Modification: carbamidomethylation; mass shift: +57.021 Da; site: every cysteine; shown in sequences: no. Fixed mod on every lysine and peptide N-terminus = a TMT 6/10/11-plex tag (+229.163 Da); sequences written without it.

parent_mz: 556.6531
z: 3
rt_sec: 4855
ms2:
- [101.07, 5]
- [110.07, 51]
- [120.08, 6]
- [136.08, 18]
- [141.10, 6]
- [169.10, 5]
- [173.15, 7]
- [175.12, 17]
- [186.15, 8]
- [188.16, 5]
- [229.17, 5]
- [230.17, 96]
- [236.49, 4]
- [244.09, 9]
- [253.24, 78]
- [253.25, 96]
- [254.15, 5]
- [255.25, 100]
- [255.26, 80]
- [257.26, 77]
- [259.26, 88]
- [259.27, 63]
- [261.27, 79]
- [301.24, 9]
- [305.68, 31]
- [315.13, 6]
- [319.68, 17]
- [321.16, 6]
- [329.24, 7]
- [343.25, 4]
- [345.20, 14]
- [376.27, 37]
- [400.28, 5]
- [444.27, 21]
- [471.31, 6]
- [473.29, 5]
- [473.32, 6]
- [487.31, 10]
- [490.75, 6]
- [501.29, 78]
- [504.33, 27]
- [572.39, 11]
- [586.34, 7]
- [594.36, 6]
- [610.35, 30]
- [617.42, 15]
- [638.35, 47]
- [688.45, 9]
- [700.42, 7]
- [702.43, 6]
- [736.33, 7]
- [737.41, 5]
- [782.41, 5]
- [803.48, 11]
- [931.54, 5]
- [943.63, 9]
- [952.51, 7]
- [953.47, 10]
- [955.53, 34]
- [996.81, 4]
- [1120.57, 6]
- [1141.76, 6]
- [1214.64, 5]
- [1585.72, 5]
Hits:
1. VDGHVQDAIQK (confidence 99%)
Molecular formula: C67[13C]8H124N18[15N]2O22; Calculated monoisotopic mass: 1666.9408 Da; Intensity explained: 34%; Backbone bonds with an ion: 10 of 10; Protein match: Succinate-semialdehyde dehydrogenase (MGAL_10B030456, A0A8B6FPV6); Location: 376-386; Species: Mytilus galloprovincialis; Neutral mass: 1666.937 Da; Order taken from the database: none
Explained peaks: 230.17 = tag ion; 501.29 = b3; 110.07 = imm(H); 638.35 = b4; 376.27 = y1; 610.35 = a4; 504.33 = y2; 444.27 = b2; 319.68 = b4^2+; 617.42 = y3; 803.48 = y5; 487.31 = y2-NH3; 688.45 = y4; 301.24 = a1; 329.24 = b1; 315.13 = int QDA; 490.75 = b7^2+; 473.29 = a3; 931.54 = y6; 737.41 = b5; 101.07 = imm(Q)

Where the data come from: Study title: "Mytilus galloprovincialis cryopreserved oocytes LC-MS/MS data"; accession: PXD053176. Sample organism: Mytilus galloprovincialis. Sample conditions: material: oocytes; multiplexed conditions: seawater control, DMSO 1.5 M, ethylene glycol 1.5 M, each cryoprotectant with flash freezing or monitored slow freezing; fraction: 3. The protease used was trypsin. Spectra were acquired on LTQ Orbitrap Elite.